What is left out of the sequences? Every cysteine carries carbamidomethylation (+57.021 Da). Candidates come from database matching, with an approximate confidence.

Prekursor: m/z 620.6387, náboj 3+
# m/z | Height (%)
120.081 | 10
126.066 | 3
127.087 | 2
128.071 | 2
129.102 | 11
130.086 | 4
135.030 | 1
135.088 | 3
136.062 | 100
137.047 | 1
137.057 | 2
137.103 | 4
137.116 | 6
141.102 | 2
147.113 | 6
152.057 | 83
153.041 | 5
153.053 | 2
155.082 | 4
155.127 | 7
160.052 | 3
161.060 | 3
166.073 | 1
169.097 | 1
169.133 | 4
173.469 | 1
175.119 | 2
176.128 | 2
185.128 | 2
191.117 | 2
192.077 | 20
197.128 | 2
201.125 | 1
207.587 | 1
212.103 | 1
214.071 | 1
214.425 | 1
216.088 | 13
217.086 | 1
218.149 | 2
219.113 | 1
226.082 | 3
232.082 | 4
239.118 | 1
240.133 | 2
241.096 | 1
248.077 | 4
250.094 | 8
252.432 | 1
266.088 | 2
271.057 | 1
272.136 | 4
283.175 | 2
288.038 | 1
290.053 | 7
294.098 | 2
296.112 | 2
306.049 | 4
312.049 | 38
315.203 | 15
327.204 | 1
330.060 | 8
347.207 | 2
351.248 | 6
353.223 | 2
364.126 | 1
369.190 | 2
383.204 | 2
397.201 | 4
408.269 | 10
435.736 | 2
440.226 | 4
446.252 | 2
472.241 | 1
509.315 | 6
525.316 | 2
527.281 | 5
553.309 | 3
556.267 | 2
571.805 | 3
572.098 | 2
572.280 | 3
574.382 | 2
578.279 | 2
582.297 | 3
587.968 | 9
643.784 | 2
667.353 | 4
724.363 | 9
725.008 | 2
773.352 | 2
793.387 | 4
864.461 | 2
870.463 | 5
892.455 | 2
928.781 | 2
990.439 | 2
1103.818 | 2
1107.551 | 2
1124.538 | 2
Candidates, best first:
1. RDPALNS[Phospho]GVSQKPDPAK (confidence 0.99)
Modified residues: phosphorylation on S7
Theoretical neutral mass: 1858.8938 Da
Mass error: +0.2 ppm
Backbone bonds with an ion: 10 of 16
Source protein: DNA topoisomerase 2-alpha (TOP2A, P11388)
Observed mass: 1858.894 Da
Order not fixed by the main ion series: R1-D2, S7-V9, S10-K12, P13-D14
What each peak is: y1 (147.113) | y2 (218.149) | y3 (315.203) | y5 (527.281) | y8 (870.463) | y8²⁺ (435.736) | b2 (272.136) | b3 (369.190) | b4 (440.226) | b5 (553.309) | b6 (667.353) | b9 (990.439) | b14²⁺ (773.352) | y1-H2O (129.102) | y1-NH3 (130.086) | y2-NH3 (201.125) | b4-NH3²⁺ (212.103) | b8-H3PO4 (793.387) | b8-H3PO4²⁺ (397.201) | b9-H3PO4 (892.455) | b11-H3PO4 (1107.551) | b14-H3PO4²⁺ (724.363) | a5 (525.316)

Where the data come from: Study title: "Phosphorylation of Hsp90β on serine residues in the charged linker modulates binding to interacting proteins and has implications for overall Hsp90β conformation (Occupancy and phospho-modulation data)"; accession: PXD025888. The sample comes from Homo sapiens. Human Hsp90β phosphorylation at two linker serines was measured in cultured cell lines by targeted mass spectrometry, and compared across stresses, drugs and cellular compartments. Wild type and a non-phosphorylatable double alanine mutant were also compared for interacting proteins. The measurements were made on Orbitrap Fusion.